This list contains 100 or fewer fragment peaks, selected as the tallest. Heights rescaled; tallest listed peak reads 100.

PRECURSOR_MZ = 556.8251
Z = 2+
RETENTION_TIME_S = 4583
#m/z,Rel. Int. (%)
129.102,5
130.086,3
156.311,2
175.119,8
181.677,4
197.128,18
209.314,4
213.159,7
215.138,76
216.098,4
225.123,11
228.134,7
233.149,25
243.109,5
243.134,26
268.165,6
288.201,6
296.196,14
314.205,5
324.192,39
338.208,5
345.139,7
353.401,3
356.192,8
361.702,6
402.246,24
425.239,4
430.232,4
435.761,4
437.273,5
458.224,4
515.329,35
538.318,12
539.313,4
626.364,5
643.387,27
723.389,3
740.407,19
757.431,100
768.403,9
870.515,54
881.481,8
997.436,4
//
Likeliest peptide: ELINQLNIR [near certain, 99%]
Modifications: none | Formula: C48H85N15O15 | Calculated monoisotopic mass: 1111.6350 Da | Explained intensity: 67% | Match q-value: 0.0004 | Organism: Arabidopsis thaliana | Residues the ladder does not order: E1-L2
Peak identities: [(175.119, "y1"), (288.201, "y2"), (402.246, "y3"), (515.329, "y4"), (643.387, "y5"), (757.431, "y6"), (870.515, "y7"), (435.761, "y7^2"), (243.134, "b2"), (626.364, "y5-NH3"), (740.407, "y6-NH3"), (225.123, "b2-H2O"), (338.208, "b3-H2O"), (215.138, "a2"), (228.134, "int IN"), (243.109, "int NQ"), (356.192, "int INQ")]

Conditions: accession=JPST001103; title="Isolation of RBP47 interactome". The sample derives from Arabidopsis thaliana. Enzyme used for proteolysis: trypsin. Instrument for these spectra: LTQ Orbitrap.